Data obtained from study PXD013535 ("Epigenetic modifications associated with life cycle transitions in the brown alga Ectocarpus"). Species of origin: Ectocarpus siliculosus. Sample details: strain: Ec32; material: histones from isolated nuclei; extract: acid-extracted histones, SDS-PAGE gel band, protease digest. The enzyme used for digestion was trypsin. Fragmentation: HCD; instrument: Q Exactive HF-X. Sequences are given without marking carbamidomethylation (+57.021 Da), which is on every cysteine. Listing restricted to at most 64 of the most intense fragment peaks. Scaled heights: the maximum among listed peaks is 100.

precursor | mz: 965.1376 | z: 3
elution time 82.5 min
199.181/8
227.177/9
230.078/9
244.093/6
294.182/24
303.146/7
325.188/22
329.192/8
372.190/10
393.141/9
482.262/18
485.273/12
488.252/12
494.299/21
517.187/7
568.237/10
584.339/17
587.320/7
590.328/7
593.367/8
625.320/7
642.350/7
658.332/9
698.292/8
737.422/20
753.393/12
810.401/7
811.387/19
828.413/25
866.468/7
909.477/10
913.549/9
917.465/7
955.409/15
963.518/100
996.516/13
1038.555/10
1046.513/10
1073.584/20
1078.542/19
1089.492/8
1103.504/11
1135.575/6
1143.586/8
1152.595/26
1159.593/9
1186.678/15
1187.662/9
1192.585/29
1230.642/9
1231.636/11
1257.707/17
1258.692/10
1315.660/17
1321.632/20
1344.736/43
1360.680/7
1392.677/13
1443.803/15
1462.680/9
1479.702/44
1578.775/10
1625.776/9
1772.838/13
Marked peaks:
- a2, 199.181
- b2, 227.177
- internal ND, 230.078
- internal NE, 244.093
- y2, 294.182
- internal PLN, 325.188
- y9²⁺, 482.262
- internal PLNY, 488.252
- y4, 494.299
- internal PLNYV, 587.320
- y5, 593.367
- b6-NH3, 625.320
- b6, 642.350
- y7, 737.422
- b8-H2O, 810.401
- b8-NH3, 811.387
- b8, 828.413
- y8, 866.468
- y9, 963.518
- b10, 1038.555
- y10, 1078.542
- b11-NH3, 1135.575
- b11, 1152.595
- y11, 1192.585
- b12, 1315.660
- y12, 1321.632
- y13, 1392.677
- y14-NH3, 1462.680
- y14, 1479.702
- y15, 1578.775
Matches: {"ILTANEGEPLNYVSAENDPEGSVSIFK": 0.99}
PTMs: none; Precursor mass error: -4.1 ppm; Intensity explained: 58%; Cleavages seen: 17 of 26; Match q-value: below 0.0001